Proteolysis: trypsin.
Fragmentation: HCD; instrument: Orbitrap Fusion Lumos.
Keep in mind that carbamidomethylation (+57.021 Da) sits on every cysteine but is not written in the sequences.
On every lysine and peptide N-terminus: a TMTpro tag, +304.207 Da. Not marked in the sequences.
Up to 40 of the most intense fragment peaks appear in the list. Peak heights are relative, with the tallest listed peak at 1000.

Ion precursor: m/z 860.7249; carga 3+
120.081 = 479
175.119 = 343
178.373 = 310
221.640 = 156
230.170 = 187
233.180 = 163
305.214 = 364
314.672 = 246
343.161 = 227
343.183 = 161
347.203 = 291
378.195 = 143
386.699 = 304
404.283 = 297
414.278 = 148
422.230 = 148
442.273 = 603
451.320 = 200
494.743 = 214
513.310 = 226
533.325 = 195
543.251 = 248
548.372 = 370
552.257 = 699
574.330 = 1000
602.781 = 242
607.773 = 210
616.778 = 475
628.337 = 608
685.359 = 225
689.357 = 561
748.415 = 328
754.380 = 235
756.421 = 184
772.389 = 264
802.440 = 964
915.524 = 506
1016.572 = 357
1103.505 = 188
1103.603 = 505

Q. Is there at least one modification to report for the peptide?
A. Yes. To report: phosphorylation on S7 and oxidation on M10.

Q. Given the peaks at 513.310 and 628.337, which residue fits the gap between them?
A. gap=115.027; residue=aspartate (D); residue mass=115.027

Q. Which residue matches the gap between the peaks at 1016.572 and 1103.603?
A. Difference 87.031, in line with serine (S) (residue mass 87.032).

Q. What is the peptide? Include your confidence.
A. HADGSFS[+79.9663]DEM[+15.9949]STILDNLATR
ID confidence: 0.99
Could also be: n/a

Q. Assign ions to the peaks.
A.
y1+ 175.119
y3+ 347.203
y5+ 574.330
y6+ 689.357
y7+ 802.440
y8+ 915.524
y9+ 1016.572
y10+ 1103.603
b1+ 442.273
b1++ 221.640
b2+ 513.310
b3+ 628.337
b3++ 314.672
b4+ 685.359
b4++ 343.183
b5+ 772.389
b5++ 386.699
b5-H2O+ 754.380
b7-H3PO4++ 494.743
b8-H3PO4+ 1103.505
b8-H3PO4++ 552.257
b9-H3PO4++ 616.778
a1+ 414.278
internal LDN 343.161
immonium F 120.081
whole tag 305.214

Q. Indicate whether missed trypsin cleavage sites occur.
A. No site was missed.

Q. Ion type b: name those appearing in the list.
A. b1, b2, b3, b4 and b5.